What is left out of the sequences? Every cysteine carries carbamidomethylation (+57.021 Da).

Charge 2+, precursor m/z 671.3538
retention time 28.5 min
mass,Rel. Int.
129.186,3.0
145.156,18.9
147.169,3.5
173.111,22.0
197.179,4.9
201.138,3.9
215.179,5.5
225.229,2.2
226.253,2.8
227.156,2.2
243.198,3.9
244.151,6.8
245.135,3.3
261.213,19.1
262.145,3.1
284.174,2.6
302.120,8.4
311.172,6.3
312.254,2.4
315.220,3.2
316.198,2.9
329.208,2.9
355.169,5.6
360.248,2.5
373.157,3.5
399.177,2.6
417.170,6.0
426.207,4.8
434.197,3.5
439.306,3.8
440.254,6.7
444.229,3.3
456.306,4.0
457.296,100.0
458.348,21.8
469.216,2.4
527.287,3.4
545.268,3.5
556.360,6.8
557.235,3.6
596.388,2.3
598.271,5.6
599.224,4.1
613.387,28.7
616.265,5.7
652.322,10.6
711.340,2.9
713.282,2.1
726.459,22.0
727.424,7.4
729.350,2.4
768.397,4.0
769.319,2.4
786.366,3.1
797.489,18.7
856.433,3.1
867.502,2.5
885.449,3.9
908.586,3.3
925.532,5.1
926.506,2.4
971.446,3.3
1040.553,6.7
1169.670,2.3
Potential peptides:
* TAEDQALGVPVNK (confidence 99%)
Chemical formula: C57H96N16O21
Monoisotopic mass: 1340.6936 Da
Precursor mass error: -0.4 ppm
Matched intensity: 16%
Backbone bonds with an ion: 6 of 12
Residues the ladder does not order: T1-E3, V9-K13
Peak identities: 440.25 y4-NH3 | 599.22 b6-NH3 | 616.27 b6 | 711.34 b7-H2O | 726.46 y7 | 729.35 b7 | 786.37 b8 | 797.49 y8 | 925.53 y9 | 1040.55 y10

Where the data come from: Fragmentation technique: HCD. These are synthetic peptides, not a digest.